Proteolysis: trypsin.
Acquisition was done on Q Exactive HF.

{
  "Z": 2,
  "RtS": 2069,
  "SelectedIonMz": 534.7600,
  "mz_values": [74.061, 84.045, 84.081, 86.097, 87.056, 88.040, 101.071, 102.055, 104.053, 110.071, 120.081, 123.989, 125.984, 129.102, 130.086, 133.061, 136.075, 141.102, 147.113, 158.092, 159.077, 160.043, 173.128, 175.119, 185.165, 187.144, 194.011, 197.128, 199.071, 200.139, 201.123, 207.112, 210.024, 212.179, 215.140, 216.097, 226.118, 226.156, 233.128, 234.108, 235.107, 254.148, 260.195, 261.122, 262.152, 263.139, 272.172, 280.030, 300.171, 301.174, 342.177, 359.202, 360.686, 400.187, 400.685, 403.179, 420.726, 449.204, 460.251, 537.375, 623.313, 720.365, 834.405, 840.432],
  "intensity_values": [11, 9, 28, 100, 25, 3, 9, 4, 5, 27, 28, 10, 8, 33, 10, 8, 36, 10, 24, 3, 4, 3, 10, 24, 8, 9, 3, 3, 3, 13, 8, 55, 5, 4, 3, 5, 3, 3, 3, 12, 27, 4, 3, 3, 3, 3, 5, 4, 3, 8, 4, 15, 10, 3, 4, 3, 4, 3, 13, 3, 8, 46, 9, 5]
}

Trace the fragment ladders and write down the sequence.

The 2+ precursor at m/z 534.7600 corresponds to a neutral mass of 1067.505 Da.

y ladder, starting at 19.018 for water plus a proton, read from the C-terminus:
y1 175.119: +156.101 = R
y2 262.152: +87.033 = S
y3 359.202: +97.050 = P
y4 460.251: +101.049 = T
y5 623.313: +163.062 = Y
y6 720.365: +97.052 = P
y7 834.405: +114.040 = N
Final y -> MH+: 234.11 = a mass that would fit A + Y, or F + S, or H + P

Combined: [234.11]NPYTPSR. These steps give only the mass of each gap.

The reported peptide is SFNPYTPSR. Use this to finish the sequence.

234.11 Da is SF, whose residues add up to 234.100.
The peptide's calculated mass is 1067.504 Da.

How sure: 99%
Fragment matches: 175.119 y1 +R; 262.152 y2 +S; 359.202 y3 +P; 460.251 y4 +T; 623.313 y5 +Y; 720.365 y6 +P; 360.686 y6^2; 834.405 y7 +N; 235.107 b2 +SF; 158.092 y1-NH3; 342.177 y3-NH3; 207.112 a2; 449.204 YTPS internal; 74.061 T immonium; 87.056 N immonium; 120.081 F immonium; 136.075 Y immonium